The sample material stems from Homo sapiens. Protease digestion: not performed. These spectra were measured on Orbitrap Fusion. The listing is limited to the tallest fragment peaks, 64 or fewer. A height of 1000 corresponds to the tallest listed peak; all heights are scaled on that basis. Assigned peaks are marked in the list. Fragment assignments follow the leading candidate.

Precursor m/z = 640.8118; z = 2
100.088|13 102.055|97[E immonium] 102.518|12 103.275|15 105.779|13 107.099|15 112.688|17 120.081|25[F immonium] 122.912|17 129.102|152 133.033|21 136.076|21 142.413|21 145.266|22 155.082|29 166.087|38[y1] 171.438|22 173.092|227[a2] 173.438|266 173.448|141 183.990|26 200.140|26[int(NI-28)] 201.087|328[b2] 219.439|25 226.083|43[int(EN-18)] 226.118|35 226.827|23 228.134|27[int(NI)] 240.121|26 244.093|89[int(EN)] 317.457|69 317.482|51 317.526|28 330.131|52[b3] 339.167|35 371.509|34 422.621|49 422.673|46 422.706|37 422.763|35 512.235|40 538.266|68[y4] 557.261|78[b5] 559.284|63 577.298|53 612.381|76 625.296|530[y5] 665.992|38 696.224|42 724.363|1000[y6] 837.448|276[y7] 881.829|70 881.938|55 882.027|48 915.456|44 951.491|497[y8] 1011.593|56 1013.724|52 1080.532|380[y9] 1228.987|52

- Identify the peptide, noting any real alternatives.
  AEENIVSRSEF, almost certain, 99%

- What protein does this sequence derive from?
  Complement C3 (C3, P01024), residues 757 to 767.

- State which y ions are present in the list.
  y1, y4, y5, y6, y7, y8 and y9.